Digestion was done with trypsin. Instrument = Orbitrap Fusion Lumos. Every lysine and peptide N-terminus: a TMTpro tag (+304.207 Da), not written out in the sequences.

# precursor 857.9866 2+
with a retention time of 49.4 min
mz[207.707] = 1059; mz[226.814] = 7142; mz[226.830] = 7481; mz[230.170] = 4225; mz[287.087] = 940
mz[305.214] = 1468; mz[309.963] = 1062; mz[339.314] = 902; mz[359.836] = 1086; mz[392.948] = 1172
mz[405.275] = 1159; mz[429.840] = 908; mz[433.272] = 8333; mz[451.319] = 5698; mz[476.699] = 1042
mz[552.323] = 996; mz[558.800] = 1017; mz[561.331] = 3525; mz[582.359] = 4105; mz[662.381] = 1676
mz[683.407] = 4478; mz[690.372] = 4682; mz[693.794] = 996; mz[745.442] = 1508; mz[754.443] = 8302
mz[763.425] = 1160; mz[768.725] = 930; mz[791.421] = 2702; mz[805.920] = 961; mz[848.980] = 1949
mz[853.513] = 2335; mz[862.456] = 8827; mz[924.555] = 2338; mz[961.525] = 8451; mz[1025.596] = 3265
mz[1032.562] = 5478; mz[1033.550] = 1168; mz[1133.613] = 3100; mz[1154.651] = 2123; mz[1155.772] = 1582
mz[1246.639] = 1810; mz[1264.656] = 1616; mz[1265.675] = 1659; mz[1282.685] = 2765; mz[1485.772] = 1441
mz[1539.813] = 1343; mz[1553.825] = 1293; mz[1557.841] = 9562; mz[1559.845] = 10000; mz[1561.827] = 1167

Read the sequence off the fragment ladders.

Precursor record: m/z 857.9866 | charge 2+ | neutral mass 1713.959 Da.

Here is the y series, read from the C-terminus and starting from water plus a proton (19.018):
y1 451.319: +432.301 = K(+304.21)
y2 582.359: +131.040 = M
y3 683.407: +101.048 = T
y4 754.443: +71.036 = A
y5 853.513: +99.070 = V
y6 924.555: +71.042 = A
y7 1025.596: +101.041 = T
From the last y ion to the whole peptide (MH+): 689.37 = an unread stretch

With a proton (1.007) as the starting point, the b ladder from the N-terminus reads:
b1 433.272: +432.265 = Q with the terminal +304.21
b2 561.331: +128.059 = Q
b3 690.372: +129.041 = E
b4 791.421: +101.049 = T
b5 862.456: +71.035 = A
b6 961.525: +99.069 = V
b7 1032.562: +71.037 = A
b8 1133.613: +101.051 = T
b9 1264.656: +131.043 = M
MH+ minus water minus the last b ion: 432.30 = K(+304.21)

Answer: the peptide is QQETAVATMK, with calculated mass 1713.958 Da.

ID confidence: 99%
Explained peaks: 305.21 = whole tag; 405.28 = a1; 433.27 = b1; 451.32 = y1; 561.33 = b2; 582.36 = y2; 662.38 = a3; 683.41 = y3; 690.37 = b3; 754.44 = y4; 763.43 = a4; 791.42 = b4; 848.98 = p-18^2; 853.51 = y5; 862.46 = b5; 924.56 = y6; 961.53 = b6; 1025.60 = y7; 1032.56 = b7; 1133.61 = b8; 1246.64 = b9-18; 1264.66 = b9; 1265.68 = y9-17